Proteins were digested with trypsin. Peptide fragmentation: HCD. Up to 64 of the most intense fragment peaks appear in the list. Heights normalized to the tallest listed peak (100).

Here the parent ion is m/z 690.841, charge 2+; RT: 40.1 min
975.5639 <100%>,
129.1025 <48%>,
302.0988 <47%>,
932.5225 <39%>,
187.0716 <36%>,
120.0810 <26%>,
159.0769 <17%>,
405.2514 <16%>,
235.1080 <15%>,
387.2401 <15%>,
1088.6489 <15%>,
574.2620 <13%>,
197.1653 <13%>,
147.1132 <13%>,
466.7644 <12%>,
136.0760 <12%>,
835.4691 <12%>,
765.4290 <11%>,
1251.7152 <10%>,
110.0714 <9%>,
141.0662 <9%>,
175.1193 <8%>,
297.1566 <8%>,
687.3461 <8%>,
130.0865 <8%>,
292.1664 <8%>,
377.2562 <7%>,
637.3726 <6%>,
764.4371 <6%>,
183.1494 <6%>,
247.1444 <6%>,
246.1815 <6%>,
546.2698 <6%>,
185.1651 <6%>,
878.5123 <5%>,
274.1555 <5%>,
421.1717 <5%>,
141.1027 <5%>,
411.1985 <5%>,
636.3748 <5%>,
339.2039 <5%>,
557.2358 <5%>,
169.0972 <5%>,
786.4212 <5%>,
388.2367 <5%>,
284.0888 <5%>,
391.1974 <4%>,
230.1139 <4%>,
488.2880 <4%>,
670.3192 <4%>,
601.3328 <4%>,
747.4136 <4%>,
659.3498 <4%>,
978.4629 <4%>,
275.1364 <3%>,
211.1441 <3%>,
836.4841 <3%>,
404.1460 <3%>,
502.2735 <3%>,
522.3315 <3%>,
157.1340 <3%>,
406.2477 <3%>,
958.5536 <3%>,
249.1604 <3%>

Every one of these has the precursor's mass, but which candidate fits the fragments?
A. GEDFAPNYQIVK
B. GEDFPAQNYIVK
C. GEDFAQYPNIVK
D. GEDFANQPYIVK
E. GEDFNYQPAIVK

GEDFPAQNYIVK, option B. Count the b and y ions that match: 7 for A, 10 for B, 6 for C, 7 for D and 6 for E.

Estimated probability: 0.99
Ion assignments: y1 +K 147.1132 | y2 +V 246.1815 | y4 +YI 522.3315 | y5 +N 636.3748 | y6 +Q 764.4371 | y7 +A 835.4691 | y8 +P 932.5225 | y8^2 466.7644 | b2 +GE 187.0716 | b3 +D 302.0988 | y1-18 129.1025 | y1-17 130.0865 | b3-18 284.0888 | a2 159.0769 | int. PAQ 297.1566 | int. NYI 391.1974 | int. PAQN 411.1985 | int. PAQNY 574.2620 | int. PAQNYI 687.3461 | imm(F) 120.0810 | imm(Y) 136.0760